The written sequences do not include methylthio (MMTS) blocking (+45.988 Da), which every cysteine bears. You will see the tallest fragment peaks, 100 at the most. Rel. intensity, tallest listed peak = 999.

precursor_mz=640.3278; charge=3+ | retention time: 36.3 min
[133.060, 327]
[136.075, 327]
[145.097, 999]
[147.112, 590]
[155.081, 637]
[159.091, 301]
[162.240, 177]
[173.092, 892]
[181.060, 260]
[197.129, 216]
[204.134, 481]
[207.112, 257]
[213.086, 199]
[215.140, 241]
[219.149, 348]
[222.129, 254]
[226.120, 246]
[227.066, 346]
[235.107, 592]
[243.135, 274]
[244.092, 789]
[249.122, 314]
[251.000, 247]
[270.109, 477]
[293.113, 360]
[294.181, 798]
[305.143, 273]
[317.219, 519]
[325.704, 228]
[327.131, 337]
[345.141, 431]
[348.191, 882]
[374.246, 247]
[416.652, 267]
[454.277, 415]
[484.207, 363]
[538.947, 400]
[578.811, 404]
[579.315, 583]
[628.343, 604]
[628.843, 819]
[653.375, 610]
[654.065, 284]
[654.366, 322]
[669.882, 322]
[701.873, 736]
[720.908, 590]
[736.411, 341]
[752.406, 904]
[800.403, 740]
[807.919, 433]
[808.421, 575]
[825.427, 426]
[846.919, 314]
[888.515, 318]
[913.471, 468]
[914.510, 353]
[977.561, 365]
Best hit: ATDQTFVDKLM[Oxidation]AQHLGK, 0.99
PTMs: oxidation on M11
Elemental formula: C83H135N23O27S
Calculated mass: 1917.9618 Da
Bonds covered: 11 of 16
Source protein: Myosin heavy chain, muscle-like isoform X2 (LOC103524328, A0A3Q0JLG5)
Precursor neutral mass: 1917.962 Da
Peak identities:
147.11 y1 +K
204.13 y2 +G
317.22 y3 +L
454.28 y4 +H
653.38 y6 +AQ
800.40 y7 +M[Oxidation]
578.81 y10²⁺ +DKL
628.34 y11²⁺ +V
701.87 y12²⁺ +F
752.41 y13²⁺ +T
173.09 b2 +AT
736.41 y7-CH4SO
669.88 y12-CH4SO²⁺
807.92 y14-NH3²⁺
155.08 b2-H2O
270.11 b3-H2O
145.10 a2
327.13 TDQ-H2O internal
345.14 TDQ internal
348.19 TFV internal
628.84 y11²⁺ M+1
808.42 y14-NH3²⁺ M+1

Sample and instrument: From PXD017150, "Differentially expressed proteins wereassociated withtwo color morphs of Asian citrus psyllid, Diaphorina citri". The sample is from Diaphorina citri. Proteolytic enzyme: trypsin. Measurements were performed with Q Exactive as the instrument.